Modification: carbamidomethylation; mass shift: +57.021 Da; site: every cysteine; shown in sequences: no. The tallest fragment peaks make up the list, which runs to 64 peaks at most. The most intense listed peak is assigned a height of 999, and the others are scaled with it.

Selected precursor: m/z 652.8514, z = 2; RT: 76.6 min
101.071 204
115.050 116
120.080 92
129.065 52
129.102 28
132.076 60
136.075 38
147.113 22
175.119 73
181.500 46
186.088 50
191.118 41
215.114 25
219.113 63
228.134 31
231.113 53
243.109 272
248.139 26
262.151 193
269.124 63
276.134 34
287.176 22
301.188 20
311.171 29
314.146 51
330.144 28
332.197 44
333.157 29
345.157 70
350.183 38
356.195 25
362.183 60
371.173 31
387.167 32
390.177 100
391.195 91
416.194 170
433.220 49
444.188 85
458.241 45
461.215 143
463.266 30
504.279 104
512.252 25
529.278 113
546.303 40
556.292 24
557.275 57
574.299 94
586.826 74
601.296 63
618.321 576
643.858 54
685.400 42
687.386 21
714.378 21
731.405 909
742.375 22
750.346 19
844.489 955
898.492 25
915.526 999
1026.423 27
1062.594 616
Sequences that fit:
- GGQFALINLESR, very high
PTMs: none
Theoretical neutral mass: 1303.6884 Da
Mass error: -0.2 ppm
Matched intensity: 84%
Backbone bonds with an ion: 10 of 11
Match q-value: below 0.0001
Organism: Pisum sativum
Observed mass: 1303.688 Da
Marked peaks: y1 +R 175.119 | y2 +S 262.151 | y3 +E 391.195 | y4 +L 504.279 | y5 +N 618.321 | y6 +I 731.405 | y7 +L 844.489 | y8 +A 915.526 | y9 +F 1062.594 | b2 +GG 115.050 | b3 +Q 243.109 | b4 +F 390.177 | b5 +A 461.215 | b6 +L 574.299 | b7 +I 687.386 | y5-NH3 601.296 | y6-NH3 714.378 | y8-NH3 898.492 | y10-H2O 2+ 586.826 | b5-NH3 444.188 | b6-H2O 556.292 | b6-NH3 557.275 | a3 215.114 | a4 362.183 | a5 433.220 | a6 546.303 | internal-GQ 186.088 | internal-FA-CO 191.118 | internal-FA 219.113 | internal-IN 228.134 | internal-QF-CO 248.139 | internal-QF 276.134 | internal-FAL 332.197 | internal-GQF 333.157 | immonium Q 101.071 | immonium F 120.080

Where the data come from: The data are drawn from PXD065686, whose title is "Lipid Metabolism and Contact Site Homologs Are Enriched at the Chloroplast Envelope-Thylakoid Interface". This sample is of Lathyrus oleraceus origin. Recorded for this sample: material: chloroplast membrane fraction; extract: sucrose gradient membrane fraction, in-gel tryptic digest. Proteins were cut into peptides with trypsin. Spectrometer: Orbitrap Eclipse.